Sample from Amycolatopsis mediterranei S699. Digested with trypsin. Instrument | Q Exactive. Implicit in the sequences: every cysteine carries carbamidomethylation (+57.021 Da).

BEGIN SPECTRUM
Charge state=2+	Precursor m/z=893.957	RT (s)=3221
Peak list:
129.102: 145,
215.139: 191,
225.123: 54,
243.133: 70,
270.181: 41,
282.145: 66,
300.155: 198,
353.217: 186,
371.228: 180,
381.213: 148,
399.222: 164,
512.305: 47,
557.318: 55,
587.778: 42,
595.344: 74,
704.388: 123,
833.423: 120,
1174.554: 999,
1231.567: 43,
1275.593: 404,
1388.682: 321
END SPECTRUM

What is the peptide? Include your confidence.
EIGVLTPEDEFPVWR
Reliability: high, 99%

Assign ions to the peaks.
{"215.139": "a2", "225.123": "b2-H2O", "243.133": "b2", "270.181": "internal IGV", "282.145": "b3-H2O", "300.155": "b3", "371.228": "a4", "381.213": "b4-H2O", "399.222": "b4", "512.305": "b5", "557.318": "y4", "587.778": "y9²⁺", "595.344": "b6-H2O", "704.388": "y5", "833.423": "y6", "1174.554": "y9", "1275.593": "y10", "1388.682": "y11"}